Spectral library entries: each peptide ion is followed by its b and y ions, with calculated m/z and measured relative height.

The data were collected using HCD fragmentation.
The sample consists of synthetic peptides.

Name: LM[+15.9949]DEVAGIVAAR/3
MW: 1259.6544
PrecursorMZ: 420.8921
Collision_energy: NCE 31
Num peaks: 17
175.1190 61 y1
208.6344 6 y4^2+
246.1561 12 y2
261.1267 6 b2
317.1932 47 y3
376.1537 11 b3
416.2616 100 y4
500.7747 1 y10^2+
505.1963 8 b4
529.3456 11 y5
574.2924 1 y11^2+
586.3671 33 y6
604.2647 9 b5
657.4042 7 y7
675.3018 3 b6
732.3232 12 b7
845.4073 4 b8

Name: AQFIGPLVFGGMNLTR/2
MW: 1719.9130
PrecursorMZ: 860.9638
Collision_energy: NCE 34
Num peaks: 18
175.1190 14 y1
200.1030 71 b2
276.1666 3 y2
347.1714 37 b3
389.2507 2 y3
460.2554 2 b4
503.2936 4 y4
602.8290 2 y11^2+
634.3341 2 y5
691.3556 4 y6
748.3770 20 y7
895.4454 57 y8
994.5139 17 y9
1107.5979 7 y10
1204.6506 56 y11
1261.6721 100 y12
1374.7562 22 y13
1521.8246 13 y14

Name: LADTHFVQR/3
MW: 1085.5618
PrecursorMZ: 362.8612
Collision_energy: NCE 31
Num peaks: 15
175.1190 53 y1
185.1284 13 b2
269.6346 1 b5^2+
275.1608 1 y4^2+
300.1554 1 b3
303.1775 13 y2
343.6903 56 y5^2+
394.2141 62 y6^2+
402.2459 30 y3
451.7276 65 y7^2+
487.2462 100 y8^2+
549.3143 67 y4
686.3733 15 y5
787.4210 4 y6
902.4479 1 y7

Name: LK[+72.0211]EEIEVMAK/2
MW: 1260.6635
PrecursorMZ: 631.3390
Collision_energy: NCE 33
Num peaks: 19
147.1128 24 y1
218.1499 20 y2
314.2074 45 b2
343.1920 5 b5^2+
349.1904 36 y3
443.2500 18 b3
448.2588 22 y4
457.2475 9 b7^2+
558.2863 1 b9^2+
572.2926 12 b4
574.7970 16 y9^2+
577.3014 18 y5
685.3767 2 b5
690.3855 18 y6
814.4193 5 b6
819.4280 33 y7
913.4877 28 b7
948.4706 100 y8
1148.5868 21 y9